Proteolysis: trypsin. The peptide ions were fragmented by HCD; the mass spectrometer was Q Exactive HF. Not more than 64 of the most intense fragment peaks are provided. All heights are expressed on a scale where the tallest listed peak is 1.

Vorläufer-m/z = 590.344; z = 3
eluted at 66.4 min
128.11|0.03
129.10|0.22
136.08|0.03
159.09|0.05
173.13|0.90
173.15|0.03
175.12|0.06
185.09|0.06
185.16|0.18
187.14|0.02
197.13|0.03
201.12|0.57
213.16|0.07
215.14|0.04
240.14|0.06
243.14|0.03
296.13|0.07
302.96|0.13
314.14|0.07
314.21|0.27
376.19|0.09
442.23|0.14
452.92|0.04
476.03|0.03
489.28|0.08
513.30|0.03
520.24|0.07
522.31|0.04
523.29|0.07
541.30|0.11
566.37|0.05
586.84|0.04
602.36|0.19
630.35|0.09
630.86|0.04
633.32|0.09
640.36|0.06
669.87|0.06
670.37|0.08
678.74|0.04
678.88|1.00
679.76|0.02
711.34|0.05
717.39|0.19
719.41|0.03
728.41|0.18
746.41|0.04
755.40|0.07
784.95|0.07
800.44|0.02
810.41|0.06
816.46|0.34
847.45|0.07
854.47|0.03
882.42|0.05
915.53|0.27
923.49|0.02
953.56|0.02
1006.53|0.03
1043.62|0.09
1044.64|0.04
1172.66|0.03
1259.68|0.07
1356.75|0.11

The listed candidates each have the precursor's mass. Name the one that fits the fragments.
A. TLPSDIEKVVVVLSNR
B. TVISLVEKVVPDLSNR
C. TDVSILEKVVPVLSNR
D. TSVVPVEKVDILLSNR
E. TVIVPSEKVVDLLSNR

E fits best.

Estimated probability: 0.99
Annotated peaks:
mz,ion
173.13,a2
175.12,y1
185.09,internal-PS
185.16,internal-VI-28
197.13,internal-VP
201.12,b2
213.16,internal-VI
296.13,internal-PSE-18
314.14,internal-PSE
314.21,b3
376.19,y3
442.23,internal-PSEK
489.28,y4
522.31,y9^2
541.30,internal-PSEKV
586.84,y10^2
602.36,y5
630.35,y11^2
640.36,internal-PSEKVV
669.87,y12-18^2
670.37,y12-17^2
678.88,y12^2
717.39,y6
719.41,y13-18^2
728.41,y13^2
784.95,y14^2
816.46,y7
915.53,y8
953.56,b9
1043.62,y9
1172.66,y10
1356.75,y12
Probably mixed in: GPVREGDVLTLLESER (3+), giving y4 520.24, y5 633.32, b7 711.34, y6 746.41, b8 810.41, y7 847.45, b9 923.49